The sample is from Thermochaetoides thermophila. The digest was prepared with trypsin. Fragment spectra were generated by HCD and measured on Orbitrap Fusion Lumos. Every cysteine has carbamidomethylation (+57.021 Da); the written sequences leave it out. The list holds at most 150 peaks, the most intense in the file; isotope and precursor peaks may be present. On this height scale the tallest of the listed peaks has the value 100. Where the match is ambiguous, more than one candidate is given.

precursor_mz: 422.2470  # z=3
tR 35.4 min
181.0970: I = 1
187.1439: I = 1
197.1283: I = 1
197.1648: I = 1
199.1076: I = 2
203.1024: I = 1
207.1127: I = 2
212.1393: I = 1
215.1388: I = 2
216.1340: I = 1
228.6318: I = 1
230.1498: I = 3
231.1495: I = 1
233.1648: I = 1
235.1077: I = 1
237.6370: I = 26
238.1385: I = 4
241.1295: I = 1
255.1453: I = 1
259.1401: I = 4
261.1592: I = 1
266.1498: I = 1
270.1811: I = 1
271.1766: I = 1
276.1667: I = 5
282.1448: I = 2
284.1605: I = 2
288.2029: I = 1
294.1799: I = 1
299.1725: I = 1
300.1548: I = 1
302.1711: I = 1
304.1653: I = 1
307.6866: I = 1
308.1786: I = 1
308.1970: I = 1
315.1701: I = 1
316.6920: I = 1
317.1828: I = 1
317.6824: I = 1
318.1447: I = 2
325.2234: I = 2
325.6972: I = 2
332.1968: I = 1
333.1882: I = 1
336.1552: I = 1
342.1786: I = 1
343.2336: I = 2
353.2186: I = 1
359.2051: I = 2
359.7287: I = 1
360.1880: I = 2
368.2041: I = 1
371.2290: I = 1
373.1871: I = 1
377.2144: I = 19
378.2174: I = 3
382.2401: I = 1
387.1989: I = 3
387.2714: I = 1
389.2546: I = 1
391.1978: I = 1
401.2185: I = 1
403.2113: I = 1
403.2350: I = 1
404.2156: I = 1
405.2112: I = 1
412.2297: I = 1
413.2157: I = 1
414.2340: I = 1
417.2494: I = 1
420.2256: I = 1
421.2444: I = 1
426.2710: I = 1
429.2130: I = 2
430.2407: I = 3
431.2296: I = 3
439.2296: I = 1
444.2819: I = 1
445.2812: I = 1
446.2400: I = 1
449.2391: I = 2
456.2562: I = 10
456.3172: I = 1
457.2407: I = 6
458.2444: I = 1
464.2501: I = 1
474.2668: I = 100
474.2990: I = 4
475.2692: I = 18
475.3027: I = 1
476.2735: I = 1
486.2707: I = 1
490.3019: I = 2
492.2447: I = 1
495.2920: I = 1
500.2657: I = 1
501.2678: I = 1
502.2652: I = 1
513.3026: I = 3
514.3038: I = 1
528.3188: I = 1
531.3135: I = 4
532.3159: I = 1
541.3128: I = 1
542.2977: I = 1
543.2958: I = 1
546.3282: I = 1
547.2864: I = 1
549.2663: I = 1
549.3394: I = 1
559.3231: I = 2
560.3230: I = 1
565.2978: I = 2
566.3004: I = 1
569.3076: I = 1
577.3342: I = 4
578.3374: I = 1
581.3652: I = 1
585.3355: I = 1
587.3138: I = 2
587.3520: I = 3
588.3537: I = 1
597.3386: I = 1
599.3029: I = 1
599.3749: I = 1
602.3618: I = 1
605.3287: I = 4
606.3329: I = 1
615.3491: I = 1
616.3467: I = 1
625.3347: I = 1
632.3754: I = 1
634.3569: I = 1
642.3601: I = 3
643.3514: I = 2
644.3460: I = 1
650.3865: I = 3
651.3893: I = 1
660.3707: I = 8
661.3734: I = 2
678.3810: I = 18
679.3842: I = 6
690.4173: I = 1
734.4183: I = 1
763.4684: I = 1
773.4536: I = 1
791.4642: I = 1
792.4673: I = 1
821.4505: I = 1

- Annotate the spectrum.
  474.2668 [y4] | 237.6370 [y4^2+] | 377.2144 [y3] | 475.2692 [y4 13C] | 678.3810 [b6] | 456.2562 [y4-H2O] | 660.3707 [b6-H2O] | 679.3842 [b6 13C] | 457.2407 [y4-NH3] | 276.1667 [y2] | 238.1385 [y4^2+ 13C] | 531.3135 [b5] | 259.1401 [y2-NH3] | 230.1498 [b2] | 587.3520 [y5] | 513.3026 [b5-H2O] | 378.2174 [y3 13C] | 650.3865 [a6] | 661.3734 [b6-H2O 13C] | 318.1447 [TSF-H2O internal] | 449.2391 [LTSF internal] | 207.1127 [SF-CO internal] | 343.2336 [b3] | 199.1076 [PT internal] | 215.1388 [LT internal] | 282.1448 [PTT-H2O internal] | 360.1880 [y3-NH3] | 284.1605 [LTS-H2O internal] | 359.2051 [y3-H2O] | 325.2234 [b3-H2O] | 235.1077 [SF internal] | 336.1552 [TSF internal] | 791.4642 [b7] | 532.3159 [b5 13C] | 181.0970 [PT-H2O internal] | 233.1648 [FL-CO internal] | 203.1024 [TT internal] | 495.2920 [b9^2+] | 651.3893 [a6 13C] | 514.3038 [b5-H2O 13C] | 197.1283 [LT-H2O internal] | 444.2819 [b4] | 212.1393 [b2-H2O] | 294.1799 [y5^2+] | 458.2444 [y4-NH3 13C] | 588.3537 [y5 13C] | 300.1548 [PTT internal] | 773.4536 [b7-H2O] | 187.1439 [LT-CO internal] | 228.6318 [y4-H2O^2+] | 302.1711 [LTS internal] | 426.2710 [b4-H2O] | 476.2735 [y4 13C2] | 261.1592 [FL internal] | 821.4505 [y7] | 792.4673 [b7 13C] | 734.4183 [y6] | 763.4684 [a7]

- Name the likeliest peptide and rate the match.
  * TKLTSFLPTTR | 0.99

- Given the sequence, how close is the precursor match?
  m/z calculated: 422.2468. Resulting error: +0.4 ppm.

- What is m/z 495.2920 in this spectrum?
  You are looking at b9^2+ at m/z 495.2920, which corresponds to the first 9 residues (TKLTSFLPT), charge 2+.